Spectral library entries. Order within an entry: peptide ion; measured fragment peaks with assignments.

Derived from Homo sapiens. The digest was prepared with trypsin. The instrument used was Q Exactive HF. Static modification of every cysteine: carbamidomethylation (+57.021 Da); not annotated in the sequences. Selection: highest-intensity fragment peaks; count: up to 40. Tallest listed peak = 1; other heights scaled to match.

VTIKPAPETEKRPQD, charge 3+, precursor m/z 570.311
1267.63,0.047 "y11"
1099.54,0.057 "y9"
1002.49,0.019 "y8"
940.42,0.073
939.43,0.028
901.40,0.028
873.44,0.055 "y7"
805.43,0.027 "y14 2+"
772.39,0.034 "y6"
755.40,0.021
754.90,0.027 "y13 2+"
698.37,0.077 "y12 2+"
643.35,0.057 "y5"
634.32,0.184 "y11 2+"
610.39,0.030 "b6"
585.79,0.020 "y10 2+"
550.27,0.133 "y9 2+"
541.26,0.038
540.74,0.032
516.26,1.000
515.76,0.175
515.26,0.028 "y4"
507.75,0.028
437.22,0.026 "y7 2+"
359.16,0.023 "y3"
296.20,0.028 "b3-H2O"
261.16,0.018
242.19,0.038
201.12,0.064 "b2"
199.14,0.024
187.14,0.029
183.11,0.027 "b2-H2O"
175.12,0.023
173.13,0.065 "a2"
171.15,0.049
169.10,0.022
141.10,0.020
129.10,0.246
128.11,0.037
120.08,0.026
Match confidence: 0.99